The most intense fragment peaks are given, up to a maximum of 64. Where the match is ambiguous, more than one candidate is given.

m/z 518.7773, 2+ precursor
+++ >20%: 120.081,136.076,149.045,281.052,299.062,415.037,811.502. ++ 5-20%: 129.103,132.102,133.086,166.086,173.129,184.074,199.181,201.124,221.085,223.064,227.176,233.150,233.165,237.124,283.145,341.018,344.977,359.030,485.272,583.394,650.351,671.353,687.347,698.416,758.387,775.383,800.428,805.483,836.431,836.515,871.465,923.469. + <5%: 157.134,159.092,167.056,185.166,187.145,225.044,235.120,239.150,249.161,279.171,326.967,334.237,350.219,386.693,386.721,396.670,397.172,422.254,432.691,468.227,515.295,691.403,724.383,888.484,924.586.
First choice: ISWKDGLAF, 99%
Mods: none
Formula: C50H73N11O13
Theoretical neutral mass: 1035.5389 Da
Bonds covered: 7 of 8
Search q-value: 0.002
Protein match: Alpha-actinin-4 (ACTN4, O43707)
Location: 190-198
Annotation:
- imm. F, 120.081
- imm. W, 159.092
- y1, 166.086
- a2, 173.129
- b2, 201.124
- y2, 237.124
- b4, 515.295
- y6, 650.351
- b6, 687.347
- b7, 800.428
- y7, 836.431
- b8, 871.465
- y8, 923.469

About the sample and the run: The sample material stems from Homo sapiens. HLA class I immunopeptidomics of primary colorectal tumours was combined with matched RNA-seq. The aim was to find tumour-associated and aberrantly expressed tumour-specific antigens, and to test whether microsatellite-stable tumours are antigen poor compared with microsatellite-unstable ones. Each tumour gave one immunoprecipitation, injected twice. Frozen tumour tissue was homogenised and lysed in CHAPS. MHC I complexes were immunoprecipitated with W6/32, eluted with acid and peptides desalted on C18 stage tips. Runs used a nanoLC Aurora 25 cm C18 column with a 106 min gradient on an Orbitrap Ascend in DDA mode. No protease was added before measurement. MS instrument: Orbitrap Ascend.